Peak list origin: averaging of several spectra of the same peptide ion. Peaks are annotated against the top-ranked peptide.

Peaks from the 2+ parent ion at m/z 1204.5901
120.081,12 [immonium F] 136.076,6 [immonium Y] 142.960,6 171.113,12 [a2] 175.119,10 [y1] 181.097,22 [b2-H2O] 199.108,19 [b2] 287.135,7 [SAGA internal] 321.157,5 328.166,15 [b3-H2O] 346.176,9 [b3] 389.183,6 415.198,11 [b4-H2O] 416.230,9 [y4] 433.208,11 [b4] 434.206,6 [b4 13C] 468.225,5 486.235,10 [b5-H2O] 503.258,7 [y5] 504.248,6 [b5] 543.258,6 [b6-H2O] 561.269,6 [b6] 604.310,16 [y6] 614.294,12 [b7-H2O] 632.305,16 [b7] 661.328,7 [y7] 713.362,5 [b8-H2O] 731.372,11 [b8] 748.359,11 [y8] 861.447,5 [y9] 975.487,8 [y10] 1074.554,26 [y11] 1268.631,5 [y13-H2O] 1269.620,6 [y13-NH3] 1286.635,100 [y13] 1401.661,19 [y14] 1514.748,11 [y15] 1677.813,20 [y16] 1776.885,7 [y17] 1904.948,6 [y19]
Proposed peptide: PTFSAGAVYIDPDVNISGTSPSGR (confidence 99%)
Formula: C105H162N28O37 | Calculated mass: 2407.1656 Da | From protein: Long-chain fatty acid transport protein (fadL, P10384) | Position in protein: 68-91 | Species: Escherichia coli | Order not fixed by the main ion series: P1-T2, P12-D13, P21-G23

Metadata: Taxon: Escherichia coli. Fragmentation used: HCD.